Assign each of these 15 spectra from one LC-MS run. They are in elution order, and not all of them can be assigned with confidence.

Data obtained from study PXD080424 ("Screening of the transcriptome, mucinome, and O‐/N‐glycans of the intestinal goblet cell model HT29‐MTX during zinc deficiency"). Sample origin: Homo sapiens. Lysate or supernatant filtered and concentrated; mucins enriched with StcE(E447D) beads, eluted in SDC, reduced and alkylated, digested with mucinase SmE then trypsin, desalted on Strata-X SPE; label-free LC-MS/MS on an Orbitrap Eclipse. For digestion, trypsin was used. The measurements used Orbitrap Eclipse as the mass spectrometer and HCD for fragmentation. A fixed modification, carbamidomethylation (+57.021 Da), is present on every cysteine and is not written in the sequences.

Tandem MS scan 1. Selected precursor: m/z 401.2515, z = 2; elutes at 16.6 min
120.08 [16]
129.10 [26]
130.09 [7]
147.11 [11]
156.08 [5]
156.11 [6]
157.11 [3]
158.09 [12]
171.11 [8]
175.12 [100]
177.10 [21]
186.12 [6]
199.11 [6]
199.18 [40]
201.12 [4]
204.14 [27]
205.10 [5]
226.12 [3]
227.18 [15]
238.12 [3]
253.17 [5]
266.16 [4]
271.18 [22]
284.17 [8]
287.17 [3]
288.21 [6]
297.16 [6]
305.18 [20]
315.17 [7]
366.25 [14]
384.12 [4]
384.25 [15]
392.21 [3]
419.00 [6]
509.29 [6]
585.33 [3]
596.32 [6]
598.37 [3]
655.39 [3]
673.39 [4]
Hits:
* KADRLAK | 60%
* something unlisted | 40%
Marked peaks: y1-H2O (129.10), y1 (147.11), y1-NH3 (130.09), b3 (315.17), b3-H2O (297.16), y6 (673.39), y2-NH3 (201.12), a3 (287.17), b6 (655.39), y5-NH3 (585.33)

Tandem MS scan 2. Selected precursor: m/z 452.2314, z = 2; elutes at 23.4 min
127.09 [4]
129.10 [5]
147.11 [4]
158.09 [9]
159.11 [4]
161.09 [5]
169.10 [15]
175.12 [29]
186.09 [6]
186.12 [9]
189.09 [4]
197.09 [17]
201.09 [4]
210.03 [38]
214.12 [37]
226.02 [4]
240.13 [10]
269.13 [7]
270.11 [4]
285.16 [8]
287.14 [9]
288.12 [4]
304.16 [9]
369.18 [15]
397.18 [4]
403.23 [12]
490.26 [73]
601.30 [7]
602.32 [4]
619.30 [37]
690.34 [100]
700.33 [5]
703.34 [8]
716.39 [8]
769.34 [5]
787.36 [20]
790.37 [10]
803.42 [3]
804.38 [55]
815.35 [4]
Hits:
* VNAESVER | 99%
Error: +2.8 ppm | Intensity explained: 72% | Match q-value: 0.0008 | Stretches of unproven order: none
Marked peaks: y6 (690.34), y4 (490.26), y7 (804.38), b2 (214.12), y5 (619.30), y1 (175.12), y7-NH3 (787.36), b2-NH3 (197.09), y3 (403.23), y2 (304.16), a2 (186.12), y2-NH3 (287.14), y1-NH3 (158.09), b3 (285.16), y5-H2O (601.30), internal NA (186.09), internal AE (201.09), b4-NH3 (397.18)

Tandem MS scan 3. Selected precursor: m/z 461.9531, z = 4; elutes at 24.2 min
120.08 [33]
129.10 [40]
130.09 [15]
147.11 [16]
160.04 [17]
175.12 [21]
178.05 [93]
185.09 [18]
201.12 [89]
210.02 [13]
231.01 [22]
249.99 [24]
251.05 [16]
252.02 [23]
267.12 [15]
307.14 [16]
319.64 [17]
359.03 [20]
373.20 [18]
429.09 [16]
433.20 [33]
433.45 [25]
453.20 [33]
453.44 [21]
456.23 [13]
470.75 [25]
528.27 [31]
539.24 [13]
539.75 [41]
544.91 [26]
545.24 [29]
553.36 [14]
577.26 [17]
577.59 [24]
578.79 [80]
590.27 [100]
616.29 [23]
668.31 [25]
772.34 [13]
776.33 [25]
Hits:
* DPCHGVTCRPQETCK | 99%
Error: +3.7 ppm | Intensity explained: 37% | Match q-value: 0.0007 | Stretches of unproven order: C3-H4, G5-V6, C8-T13
Marked peaks: y9++ (590.27), y8++ (539.75), y1-H2O (129.10), y14++++ (433.20), y13+++ iso1 (545.24), y13+++ (544.91), y11++ (668.31), y14++++ iso1 (433.45), y14+++ iso1 (577.59), a2 (185.09), y14+++ (577.26), y2 (307.14), y1 (147.11), y1-NH3 (130.09)

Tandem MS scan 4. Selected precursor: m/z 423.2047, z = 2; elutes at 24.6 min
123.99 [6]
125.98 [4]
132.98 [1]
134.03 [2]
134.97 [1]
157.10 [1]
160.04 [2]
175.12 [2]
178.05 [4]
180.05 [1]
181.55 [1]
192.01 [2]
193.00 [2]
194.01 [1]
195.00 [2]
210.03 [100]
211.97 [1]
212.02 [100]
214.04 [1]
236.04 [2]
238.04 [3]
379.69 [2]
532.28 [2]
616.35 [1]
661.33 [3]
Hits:
* SPEDLER | 90%
Error: +2.6 ppm | Intensity explained: 4% | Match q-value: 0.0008 | Stretches of unproven order: D4-E6
Marked peaks: y5 (661.33), y6++ (379.69), y1 (175.12), y4 (532.28), a2 (157.10)

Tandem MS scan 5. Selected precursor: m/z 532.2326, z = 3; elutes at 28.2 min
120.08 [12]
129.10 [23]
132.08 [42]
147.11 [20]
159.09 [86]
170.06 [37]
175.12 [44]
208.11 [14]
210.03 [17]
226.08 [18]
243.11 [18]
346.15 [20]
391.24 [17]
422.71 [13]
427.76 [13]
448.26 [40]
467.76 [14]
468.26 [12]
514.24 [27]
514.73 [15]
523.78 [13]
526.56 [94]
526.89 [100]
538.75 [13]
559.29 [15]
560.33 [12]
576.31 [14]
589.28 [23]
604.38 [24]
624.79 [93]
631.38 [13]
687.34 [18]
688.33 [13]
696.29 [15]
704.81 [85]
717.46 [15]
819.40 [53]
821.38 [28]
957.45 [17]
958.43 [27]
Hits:
* WCATTHNYDRDR | 90%
Error: +1.1 ppm | Intensity explained: 47% | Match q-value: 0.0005 | Stretches of unproven order: T5-D11
Marked peaks: p-NH3+++ iso1 (526.89), p-NH3+++ (526.56), y10++ (624.79), immonium W (159.09), y11++ (704.81), y1 (175.12), y9++ (589.28), y11-NH3++ (696.29), y8++ (538.75)

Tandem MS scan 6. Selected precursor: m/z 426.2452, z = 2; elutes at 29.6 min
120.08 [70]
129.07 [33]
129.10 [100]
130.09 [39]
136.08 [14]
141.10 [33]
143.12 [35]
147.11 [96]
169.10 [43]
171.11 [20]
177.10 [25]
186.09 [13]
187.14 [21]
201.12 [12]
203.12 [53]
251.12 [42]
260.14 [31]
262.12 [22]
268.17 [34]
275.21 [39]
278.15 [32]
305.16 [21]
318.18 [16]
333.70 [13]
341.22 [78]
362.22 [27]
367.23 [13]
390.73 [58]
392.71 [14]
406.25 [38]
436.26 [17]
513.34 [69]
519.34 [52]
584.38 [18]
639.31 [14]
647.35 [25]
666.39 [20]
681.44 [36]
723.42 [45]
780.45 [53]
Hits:
* AGGFLMKK | 99%
Error: +2.8 ppm | Intensity explained: 53% | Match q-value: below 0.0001 | Stretches of unproven order: none
Marked peaks: y1-H2O (129.10), y1 (147.11), immonium F (120.08), y7++ (390.73), y7 (780.45), y4 (519.34), y6 (723.42), y1-NH3 (130.09), y2 (275.21), y3 (406.25), b2 (129.07), internal MK (260.14), y6++ (362.22), internal GGF (262.12), y5 (666.39), internal GFL (318.18), y5++ (333.70), b3 (186.09)
Probable second peptide in the scan: VAPAPAVVK (2+), giving b2 (171.11), b3 (268.17), b5 (436.26), y5 (513.34), y6 (584.38), y7 (681.44)

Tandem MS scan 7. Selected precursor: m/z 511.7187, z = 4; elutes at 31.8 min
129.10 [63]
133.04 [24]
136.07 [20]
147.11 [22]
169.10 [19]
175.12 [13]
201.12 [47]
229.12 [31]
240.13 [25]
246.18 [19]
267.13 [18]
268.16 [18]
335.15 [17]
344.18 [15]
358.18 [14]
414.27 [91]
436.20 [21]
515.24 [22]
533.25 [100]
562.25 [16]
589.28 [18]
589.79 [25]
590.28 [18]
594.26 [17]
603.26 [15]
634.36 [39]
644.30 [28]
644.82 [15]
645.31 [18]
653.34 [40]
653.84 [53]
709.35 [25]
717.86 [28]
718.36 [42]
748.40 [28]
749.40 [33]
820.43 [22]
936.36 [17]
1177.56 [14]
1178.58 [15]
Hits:
* SM[+15.9949]TYHYHVSTCQPTCR | 90%
Error: +2.9 ppm | Intensity explained: 24% | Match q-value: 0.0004 | Stretches of unproven order: S1-H7, V8-Q12
Marked peaks: y4 (533.25), immonium C(cam) (133.04), y4-H2O (515.24), y3 (436.20), immonium Y (136.07), y4++ (267.13), b7 (936.36), y2 (335.15), b10-H2O++ (603.26), y1 (175.12)
Probable second peptide in the scan: VEKPTCANGYPAVK (3+), giving y1 (147.11), b2 (229.12), y2 (246.18), y4 (414.27), y6 (634.36), y7 (748.40), y11 (1177.56)

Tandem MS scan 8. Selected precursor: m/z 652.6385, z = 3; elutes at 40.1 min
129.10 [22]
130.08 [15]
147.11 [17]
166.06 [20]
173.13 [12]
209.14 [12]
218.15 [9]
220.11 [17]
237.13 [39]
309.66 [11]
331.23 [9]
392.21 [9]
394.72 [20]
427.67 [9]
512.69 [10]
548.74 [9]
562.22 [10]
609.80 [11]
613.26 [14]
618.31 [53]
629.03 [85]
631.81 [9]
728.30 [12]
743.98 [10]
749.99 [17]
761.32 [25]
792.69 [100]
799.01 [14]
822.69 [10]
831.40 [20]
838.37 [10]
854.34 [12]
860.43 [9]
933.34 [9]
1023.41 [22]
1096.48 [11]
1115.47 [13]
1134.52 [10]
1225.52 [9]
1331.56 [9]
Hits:
* SFHHEESLEELPETSGK | 90%
Error: +1.4 ppm | Intensity explained: 24% | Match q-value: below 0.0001 | Stretches of unproven order: S1-S7, L8-E9, P12-E13, T14-G16
Marked peaks: y6 (618.31), y1 (147.11), y1-NH3 (130.08), b10++ (613.26), b7 (854.34), y6++ (309.66), b9 (1096.48), b9++ (548.74), y4 (392.21), y8 (860.43), b7++ (427.67), b10 (1225.52)

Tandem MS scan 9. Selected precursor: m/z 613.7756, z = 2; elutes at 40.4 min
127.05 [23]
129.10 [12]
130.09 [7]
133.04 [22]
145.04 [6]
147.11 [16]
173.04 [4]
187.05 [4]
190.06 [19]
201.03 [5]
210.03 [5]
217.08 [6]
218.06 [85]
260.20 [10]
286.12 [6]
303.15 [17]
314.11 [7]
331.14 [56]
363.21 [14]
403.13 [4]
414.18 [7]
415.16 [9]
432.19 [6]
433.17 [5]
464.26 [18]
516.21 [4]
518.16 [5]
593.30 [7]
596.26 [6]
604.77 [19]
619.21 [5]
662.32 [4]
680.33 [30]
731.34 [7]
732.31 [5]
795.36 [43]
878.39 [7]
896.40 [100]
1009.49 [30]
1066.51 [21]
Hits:
* GITCDIGSM[+15.9949]EK | 45%
* GICTDIGSM[+15.9949]EK | 45%
Marked peaks (top candidate): y7 (795.36), y6 (680.33), immonium C(cam) (133.04), p-H2O++ (604.77), y1 (147.11), y1-H2O (129.10), y1-NH3 (130.09), b4-H2O (414.18), b4 (432.19), y6-H2O (662.32)

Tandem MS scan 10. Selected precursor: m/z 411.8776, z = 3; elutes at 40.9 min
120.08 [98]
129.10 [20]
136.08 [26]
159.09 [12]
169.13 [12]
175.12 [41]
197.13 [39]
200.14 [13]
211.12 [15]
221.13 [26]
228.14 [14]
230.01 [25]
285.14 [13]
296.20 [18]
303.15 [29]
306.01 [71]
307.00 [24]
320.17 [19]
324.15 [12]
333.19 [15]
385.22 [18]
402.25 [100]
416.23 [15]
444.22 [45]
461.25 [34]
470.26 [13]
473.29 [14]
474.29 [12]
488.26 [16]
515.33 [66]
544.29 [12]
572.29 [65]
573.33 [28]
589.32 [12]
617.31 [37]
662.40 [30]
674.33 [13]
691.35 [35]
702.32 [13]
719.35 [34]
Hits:
* YRPAEFHWK | 99%
Error: +1.5 ppm | Intensity explained: 26% | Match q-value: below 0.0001 | Stretches of unproven order: Y1-R2, P3-A4, W8-K9
Marked peaks: immonium F (120.08), b5 (617.31), b2-NH3 (303.15), immonium Y (136.08), y1-H2O (129.10), b2 (320.17), b4 (488.26), y2 (333.19), y3 (470.26), a5 (589.32), immonium W (159.09)
Probable second peptide in the scan: ARSEQFINLR (3+), giving y1 (175.12), y3 (402.25), b4 (444.22), y4 (515.33), y5 (662.40), b6 (719.35)

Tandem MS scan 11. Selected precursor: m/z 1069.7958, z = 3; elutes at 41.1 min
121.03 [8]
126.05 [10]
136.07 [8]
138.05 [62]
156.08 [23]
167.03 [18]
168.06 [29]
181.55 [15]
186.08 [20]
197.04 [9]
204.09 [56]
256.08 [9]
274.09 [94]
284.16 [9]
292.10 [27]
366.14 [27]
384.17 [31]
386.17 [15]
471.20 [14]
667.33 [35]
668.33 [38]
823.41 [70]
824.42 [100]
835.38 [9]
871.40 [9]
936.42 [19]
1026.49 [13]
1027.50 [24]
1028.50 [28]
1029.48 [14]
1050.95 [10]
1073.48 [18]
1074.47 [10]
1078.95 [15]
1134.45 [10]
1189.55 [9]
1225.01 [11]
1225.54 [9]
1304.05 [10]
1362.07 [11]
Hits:
* ASQSLDGTYQGGGVCIDCQHHTTGVNCER | 60%
* something unlisted | 40%
Marked peaks: y8 (936.42), y9 (1073.48), y19++ (1078.95), y20-NH3++ (1134.45), y7 (835.38), immonium Y (136.07)

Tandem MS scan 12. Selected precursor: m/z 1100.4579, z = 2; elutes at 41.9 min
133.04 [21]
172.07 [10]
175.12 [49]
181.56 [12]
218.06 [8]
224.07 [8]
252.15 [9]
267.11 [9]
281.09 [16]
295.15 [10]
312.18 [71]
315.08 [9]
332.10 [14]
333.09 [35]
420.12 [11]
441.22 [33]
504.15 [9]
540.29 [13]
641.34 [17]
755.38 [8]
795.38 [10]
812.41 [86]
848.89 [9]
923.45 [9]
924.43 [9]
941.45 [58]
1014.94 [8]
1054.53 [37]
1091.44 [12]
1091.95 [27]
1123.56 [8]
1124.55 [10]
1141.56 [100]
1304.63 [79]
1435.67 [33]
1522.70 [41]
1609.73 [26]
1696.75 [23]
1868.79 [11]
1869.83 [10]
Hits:
* GNCGDSSSMYSLEGNTVEHR | 99%
Error: +2.5 ppm | Intensity explained: 93% | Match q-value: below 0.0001 | Stretches of unproven order: G1-N2, G4-D5
Marked peaks: y10 (1141.56), y7 (812.41), y11 (1304.63), y2 (312.18), y8 (941.45), y1 (175.12), y13 (1522.70), y9 (1054.53), internal CGD (333.09), y3 (441.22), y12 (1435.67), p-NH3++ (1091.95), y14 (1609.73), y15 (1696.75), immonium C(cam) (133.04), y5 (641.34), b3 (332.10), y4 (540.29), p-H2O++ (1091.44), internal CGDS (420.12), y17 (1868.79), b2 (172.07), y10-NH3 (1124.55), y2-NH3 (295.15), y7-NH3 (795.38), b3-NH3 (315.08), b5 (504.15), y15++ (848.89), y8-NH3 (924.43), internal EH (267.11), y18++ (1014.94), y6 (755.38), internal CG (218.06), y10-H2O (1123.56)

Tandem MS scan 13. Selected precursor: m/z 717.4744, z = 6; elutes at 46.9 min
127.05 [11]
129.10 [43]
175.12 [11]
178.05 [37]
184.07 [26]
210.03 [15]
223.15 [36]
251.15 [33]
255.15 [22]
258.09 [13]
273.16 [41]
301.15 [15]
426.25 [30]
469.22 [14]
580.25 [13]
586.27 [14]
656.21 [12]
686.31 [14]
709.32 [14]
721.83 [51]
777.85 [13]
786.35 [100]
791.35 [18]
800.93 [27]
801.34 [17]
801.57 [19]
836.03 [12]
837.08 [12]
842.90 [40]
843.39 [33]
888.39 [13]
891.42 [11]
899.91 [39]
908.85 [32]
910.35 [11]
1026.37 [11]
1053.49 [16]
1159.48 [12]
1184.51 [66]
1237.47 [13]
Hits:
* GSGVGECGDHPCLPNPCHGGAPCQNLEAGRFHCQCPPGR | 90%
Error: +3.4 ppm | Intensity explained: 44% | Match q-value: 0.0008 | Stretches of unproven order: G1-V4, G5-C17, H18-Q24, G29-Q34, P36-G38
Marked peaks: y13++ (786.35), y12++ (721.83), a4 (273.16), y14++ (842.90), y15++ (899.91), y4 (426.25), b3-H2O (184.07), b4 (301.15), y11++ (686.31), y5 (586.27), y13-NH3++ (777.85), y22+++ (836.03), y1 (175.12), y15-NH3++ (891.42), b2-H2O (127.05)

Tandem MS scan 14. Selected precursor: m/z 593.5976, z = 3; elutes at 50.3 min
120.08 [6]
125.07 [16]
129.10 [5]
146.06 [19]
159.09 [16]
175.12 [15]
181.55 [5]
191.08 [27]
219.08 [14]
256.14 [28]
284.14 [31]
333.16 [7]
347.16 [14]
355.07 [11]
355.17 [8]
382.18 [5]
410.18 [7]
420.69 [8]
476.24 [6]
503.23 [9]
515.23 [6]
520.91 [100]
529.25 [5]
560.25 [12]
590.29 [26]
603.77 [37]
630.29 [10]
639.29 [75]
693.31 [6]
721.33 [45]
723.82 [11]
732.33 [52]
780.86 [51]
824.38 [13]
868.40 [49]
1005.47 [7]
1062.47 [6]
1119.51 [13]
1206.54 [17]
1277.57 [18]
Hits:
* MSPWASGGHFMNTAER | 99%
Error: +2.5 ppm | Intensity explained: 79% | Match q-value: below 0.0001 | Stretches of unproven order: T13-E15
Marked peaks: y14+++ (520.91), y12++ (639.29), y13++ (732.33), y14++ (780.86), y7 (868.40), y6 (721.33), y11++ (603.77), a2 (191.08), y5 (590.29), y12 (1277.57), y11 (1206.54), immonium W (159.09), y1 (175.12), b2 (219.08), y15++ (824.38), y10 (1119.51), y10++ (560.25), y13-NH3++ (723.82), y12-H2O++ (630.29), y8++ (503.23), internal PWA (355.17), y8 (1005.47), immonium F (120.08), y4 (476.24), y9 (1062.47)

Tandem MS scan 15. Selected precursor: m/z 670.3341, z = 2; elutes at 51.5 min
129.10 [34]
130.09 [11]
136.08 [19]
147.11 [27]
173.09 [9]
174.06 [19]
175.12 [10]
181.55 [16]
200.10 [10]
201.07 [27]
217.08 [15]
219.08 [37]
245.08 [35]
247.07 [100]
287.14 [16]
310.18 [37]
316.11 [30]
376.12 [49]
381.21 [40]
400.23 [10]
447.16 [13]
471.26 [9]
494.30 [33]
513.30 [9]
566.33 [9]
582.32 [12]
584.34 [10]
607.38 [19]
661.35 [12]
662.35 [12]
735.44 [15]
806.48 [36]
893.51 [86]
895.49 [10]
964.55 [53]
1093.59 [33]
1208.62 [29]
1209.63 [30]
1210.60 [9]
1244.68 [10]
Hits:
* MDEASAQLLAYK | 99%
Error: +3.5 ppm | Intensity explained: 81% | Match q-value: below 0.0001 | Stretches of unproven order: none
Marked peaks: b2 (247.07), y8 (893.51), y9 (964.55), b3 (376.12), y3 (381.21), a2 (219.08), y2 (310.18), y7 (806.48), internal DE (245.08), y1-H2O (129.10), y10 (1093.59), y4 (494.30), y11 iso1 (1209.63), internal DEA (316.11), y11 (1208.62), y1 (147.11), y5 (607.38), immonium Y (136.08), internal SAQ (287.14), y6 (735.44), internal DE-CO (217.08), b4 (447.16), y1-NH3 (130.09), internal AQ (200.10)